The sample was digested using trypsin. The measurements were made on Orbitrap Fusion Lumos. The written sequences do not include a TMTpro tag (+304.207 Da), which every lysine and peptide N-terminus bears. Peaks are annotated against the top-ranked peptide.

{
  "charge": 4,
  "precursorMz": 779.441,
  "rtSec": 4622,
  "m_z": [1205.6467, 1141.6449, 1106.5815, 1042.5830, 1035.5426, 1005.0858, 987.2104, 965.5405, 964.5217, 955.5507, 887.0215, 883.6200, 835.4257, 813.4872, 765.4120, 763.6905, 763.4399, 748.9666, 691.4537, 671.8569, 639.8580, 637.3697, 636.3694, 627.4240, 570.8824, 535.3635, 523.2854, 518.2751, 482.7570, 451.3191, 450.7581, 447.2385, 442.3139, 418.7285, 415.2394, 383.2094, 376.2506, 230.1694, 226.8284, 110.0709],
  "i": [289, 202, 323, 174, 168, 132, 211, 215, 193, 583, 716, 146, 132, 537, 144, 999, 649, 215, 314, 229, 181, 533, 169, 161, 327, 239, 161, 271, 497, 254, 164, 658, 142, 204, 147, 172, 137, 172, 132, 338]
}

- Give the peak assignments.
  * 451.3191 = y1
* 883.6200 = y2
* 442.3139 = y2^2
* 535.3635 = y4^2
* 570.8824 = y5^2
* 627.4240 = y6^2
* 691.4537 = y7^2
* 748.9666 = y8^2
* 813.4872 = y9^2
* 887.0215 = y10^2
* 955.5507 = y11^2
* 637.3697 = y11^3
* 1005.0858 = y12^2
* 376.2506 = b1
* 523.2854 = b2
* 636.3694 = b3
* 765.4120 = b4
* 1035.5426 = b8
* 1106.5815 = b9
* 1205.6467 = b10
* 671.8569 = b11^2
* 1042.5830 = b9-CH4SO
* 1141.6449 = b10-CH4SO
* 763.4399 = prec-CH4SO^4
* 110.0709 = immonium H
* 763.6905 = prec-CH4SO^4 isotope

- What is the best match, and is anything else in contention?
  AM[Oxidation]IEAGAAAVHFEDQLASVKK - good, 85%; else SMIEAGAAAVHFEDQLASVKK - speculative, 15%
The evidence is split between these peptides.

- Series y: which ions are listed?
  y1, y2, y4, y5, y6, y7, y8, y9, y10, y11 and y12.

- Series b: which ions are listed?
  b1, b2, b3, b4, b8, b9, b10 and b11.